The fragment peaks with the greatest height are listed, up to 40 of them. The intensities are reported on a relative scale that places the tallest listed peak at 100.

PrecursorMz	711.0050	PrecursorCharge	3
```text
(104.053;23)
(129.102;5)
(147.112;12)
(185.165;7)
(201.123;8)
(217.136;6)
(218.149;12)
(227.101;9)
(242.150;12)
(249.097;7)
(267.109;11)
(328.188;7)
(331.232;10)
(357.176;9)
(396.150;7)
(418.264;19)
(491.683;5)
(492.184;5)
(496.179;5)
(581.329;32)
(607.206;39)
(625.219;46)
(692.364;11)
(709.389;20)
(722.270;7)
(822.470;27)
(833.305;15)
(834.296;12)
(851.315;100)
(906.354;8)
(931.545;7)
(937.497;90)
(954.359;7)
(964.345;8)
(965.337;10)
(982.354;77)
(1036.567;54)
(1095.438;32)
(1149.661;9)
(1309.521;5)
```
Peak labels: 104.053: imm. M; 129.102: y1-H2O; 147.112: y1; 201.123: y2-NH3; 218.149: y2; 227.101: int. PE; 242.150: int. LQ; 249.097: b2-H2O; 267.109: b2; 328.188: int. LVD; 331.232: y3; 357.176: int. DLQ; 396.150: b3; 418.264: y4; 491.683: b8++; 492.184: b4-H2O; 496.179: int. HEND; 581.329: y5; 607.206: b5-H2O; 625.219: b5; 692.364: y6-NH3; 709.389: y6; 722.270: b6; 822.470: y7; 833.305: b7-H2O; 834.296: b7-NH3; 851.315: b7; 937.497: y8; 954.359: a8; 964.345: b8-H2O; 965.337: b8-NH3; 982.354: b8; 1036.567: y9; 1095.438: b9; 1149.661: y10; 1309.521: b11
Best hit: EHENDPEMLVDLQYSLAK
Assignment confidence: 0.99
PTMs: none
Chemical formula: C92H143N23O33S
Precursor error: -0.4 ppm
Backbone bonds with an ion: 15 of 17
Measured neutral mass: 2129.993 Da

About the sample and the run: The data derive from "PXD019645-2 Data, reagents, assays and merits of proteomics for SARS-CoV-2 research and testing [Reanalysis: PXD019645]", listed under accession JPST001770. Digestion protease: trypsin. MS instrument: Orbitrap Fusion Lumos.